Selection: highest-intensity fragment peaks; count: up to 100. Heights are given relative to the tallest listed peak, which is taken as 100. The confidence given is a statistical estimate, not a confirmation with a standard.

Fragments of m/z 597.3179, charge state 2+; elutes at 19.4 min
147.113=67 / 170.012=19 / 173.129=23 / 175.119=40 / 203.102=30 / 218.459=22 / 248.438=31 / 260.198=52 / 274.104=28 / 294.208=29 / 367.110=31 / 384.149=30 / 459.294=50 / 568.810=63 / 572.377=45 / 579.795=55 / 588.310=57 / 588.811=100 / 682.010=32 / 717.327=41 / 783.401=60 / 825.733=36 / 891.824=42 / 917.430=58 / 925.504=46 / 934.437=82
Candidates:
- GPNDHTIAQIK - 99%
PTMs: none | Theoretical neutral mass: 1192.6200 Da | Precursor error: +1.0 ppm | Matched intensity: 54% | Cleavages seen: 7 of 10 | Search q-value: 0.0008 | Measured neutral mass: 1192.621 Da
Peak labels: 147.113 -> y1, 260.198 -> y2, 459.294 -> y4, 572.377 -> y5, 925.504 -> y8, 568.810 -> y10^2, 384.149 -> b4, 934.437 -> b9, 717.327 -> b7-H2O, 588.310 -> precursor-H2O^2, 588.811 -> precursor-NH3^2

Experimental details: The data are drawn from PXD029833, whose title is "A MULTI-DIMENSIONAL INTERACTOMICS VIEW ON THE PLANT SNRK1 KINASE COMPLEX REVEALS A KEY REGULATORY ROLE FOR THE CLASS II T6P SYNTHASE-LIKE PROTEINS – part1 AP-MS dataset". Sample species: Arabidopsis thaliana. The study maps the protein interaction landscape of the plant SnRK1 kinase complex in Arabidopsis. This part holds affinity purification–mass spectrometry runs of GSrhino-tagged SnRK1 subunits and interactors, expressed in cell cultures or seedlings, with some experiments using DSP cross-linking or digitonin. Enzyme: trypsin.